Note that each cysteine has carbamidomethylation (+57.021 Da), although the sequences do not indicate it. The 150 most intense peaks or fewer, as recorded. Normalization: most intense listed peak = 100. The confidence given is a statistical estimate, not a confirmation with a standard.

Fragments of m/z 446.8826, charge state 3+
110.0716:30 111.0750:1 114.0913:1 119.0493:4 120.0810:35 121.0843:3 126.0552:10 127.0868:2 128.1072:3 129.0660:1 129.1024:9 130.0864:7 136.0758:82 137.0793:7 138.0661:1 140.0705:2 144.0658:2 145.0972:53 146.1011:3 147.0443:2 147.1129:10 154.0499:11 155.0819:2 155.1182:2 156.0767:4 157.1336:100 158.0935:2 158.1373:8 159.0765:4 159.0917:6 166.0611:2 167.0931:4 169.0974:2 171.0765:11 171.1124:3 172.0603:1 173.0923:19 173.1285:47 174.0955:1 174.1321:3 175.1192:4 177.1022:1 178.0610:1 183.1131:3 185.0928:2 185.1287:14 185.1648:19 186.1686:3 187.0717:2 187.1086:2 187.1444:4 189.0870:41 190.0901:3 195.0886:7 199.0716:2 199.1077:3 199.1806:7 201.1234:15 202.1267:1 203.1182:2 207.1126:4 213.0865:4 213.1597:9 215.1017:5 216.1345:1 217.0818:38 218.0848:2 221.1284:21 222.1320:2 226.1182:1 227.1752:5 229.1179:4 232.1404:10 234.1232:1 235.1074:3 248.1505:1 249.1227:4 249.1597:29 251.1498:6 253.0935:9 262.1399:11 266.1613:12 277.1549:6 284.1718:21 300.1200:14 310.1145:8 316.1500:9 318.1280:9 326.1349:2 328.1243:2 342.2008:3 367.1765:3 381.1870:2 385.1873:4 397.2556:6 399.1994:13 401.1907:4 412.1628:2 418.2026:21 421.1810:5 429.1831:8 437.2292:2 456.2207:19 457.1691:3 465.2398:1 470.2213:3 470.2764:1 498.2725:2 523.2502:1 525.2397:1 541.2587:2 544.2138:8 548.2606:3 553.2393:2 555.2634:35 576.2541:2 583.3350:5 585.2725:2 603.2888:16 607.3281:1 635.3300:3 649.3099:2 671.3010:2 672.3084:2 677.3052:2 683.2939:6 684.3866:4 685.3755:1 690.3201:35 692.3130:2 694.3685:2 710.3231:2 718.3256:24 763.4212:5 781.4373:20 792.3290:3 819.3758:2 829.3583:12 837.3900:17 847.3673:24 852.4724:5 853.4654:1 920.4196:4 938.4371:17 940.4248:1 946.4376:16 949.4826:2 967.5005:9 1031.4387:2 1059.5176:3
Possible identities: {"AISETFSFGHDK": "high, 99%"}
Mods: none | Monoisotopic mass: 1337.6252 Da | Precursor error: +0.6 ppm | Order not fixed by the main ion series: A1-I2, S3-E4
Fragment matches: 110.07 -> immonium H | 111.08 -> immonium H isotope | 120.08 -> immonium F | 121.08 -> immonium F isotope | 129.10 -> y1-H2O | 130.09 -> y1-NH3 | 147.11 -> y1 | 157.13 -> a2 | 158.14 -> a2 isotope | 185.13 -> b2 | 262.14 -> y2 | 300.12 -> internal-SET-H2O | 310.11 -> internal-GHD | 318.13 -> internal-SET | 381.19 -> y3-H2O | 399.20 -> y3 | 456.22 -> y4 | 525.24 -> y9-H2O++ | 585.27 -> y5-H2O | 603.29 -> y5 | 672.31 -> y6-H2O | 690.32 -> y6 | 819.38 -> y7-H2O | 837.39 -> y7 | 920.42 -> y8-H2O | 938.44 -> y8

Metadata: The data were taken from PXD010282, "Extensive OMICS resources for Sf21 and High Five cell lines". Organisms in this study: Spodoptera frugiperda and Trichoplusia ni. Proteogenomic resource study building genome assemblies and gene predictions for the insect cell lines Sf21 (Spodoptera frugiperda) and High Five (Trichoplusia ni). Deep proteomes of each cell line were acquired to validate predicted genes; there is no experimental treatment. Sample conditions: strain: Sf21; material: cells; extract: tryptic peptides, high pH reversed-phase prefractionated; method: MaxQuant Andromeda peak list, HCD FTMS. Proteins were digested with trypsin. These are deconvoluted peaks, so an ion of higher charge, the precursor included, can appear at its 1+ m/z.